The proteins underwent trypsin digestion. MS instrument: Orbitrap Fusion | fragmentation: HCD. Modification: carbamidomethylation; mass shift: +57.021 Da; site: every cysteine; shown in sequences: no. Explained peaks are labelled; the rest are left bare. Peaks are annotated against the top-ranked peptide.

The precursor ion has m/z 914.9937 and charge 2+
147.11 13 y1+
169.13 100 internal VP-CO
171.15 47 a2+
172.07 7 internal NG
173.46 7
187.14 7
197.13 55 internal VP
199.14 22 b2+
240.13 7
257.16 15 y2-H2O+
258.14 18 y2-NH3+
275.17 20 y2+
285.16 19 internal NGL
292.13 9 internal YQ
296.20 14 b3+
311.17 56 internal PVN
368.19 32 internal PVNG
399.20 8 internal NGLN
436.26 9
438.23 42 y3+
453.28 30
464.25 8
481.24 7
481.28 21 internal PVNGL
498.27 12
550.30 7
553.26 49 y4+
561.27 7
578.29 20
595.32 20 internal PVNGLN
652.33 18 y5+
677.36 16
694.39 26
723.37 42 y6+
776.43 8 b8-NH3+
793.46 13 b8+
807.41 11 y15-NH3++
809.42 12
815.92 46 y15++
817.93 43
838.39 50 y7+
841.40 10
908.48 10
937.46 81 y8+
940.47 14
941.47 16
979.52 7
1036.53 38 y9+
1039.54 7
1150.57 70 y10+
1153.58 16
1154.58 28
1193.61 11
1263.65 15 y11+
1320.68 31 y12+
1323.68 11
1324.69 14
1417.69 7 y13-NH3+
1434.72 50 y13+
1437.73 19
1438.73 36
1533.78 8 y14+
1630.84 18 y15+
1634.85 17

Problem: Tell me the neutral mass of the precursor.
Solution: Applying (m/z − 1.00728) × 2 yields 1827.973 Da.

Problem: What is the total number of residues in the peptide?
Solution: Number of residues: 17.

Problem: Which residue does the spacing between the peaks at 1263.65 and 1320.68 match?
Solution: Difference 57.03, in line with glycine (G) (residue mass 57.02).

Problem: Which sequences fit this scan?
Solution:
1) VVPVNGLNVVDAVDYQK	very high

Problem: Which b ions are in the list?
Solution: b2, b3 and b8.

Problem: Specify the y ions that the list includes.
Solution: y1, y2, y3, y4, y5, y6, y7, y8, y9, y10, y11, y12, y13, y14 and y15.

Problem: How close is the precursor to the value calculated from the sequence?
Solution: Computed m/z 914.9938, giving -0.1 ppm error.

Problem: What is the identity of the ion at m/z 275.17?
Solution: The ion observed at m/z 275.17 is y2+. It represents the last 2 residues (QK), charge 1+.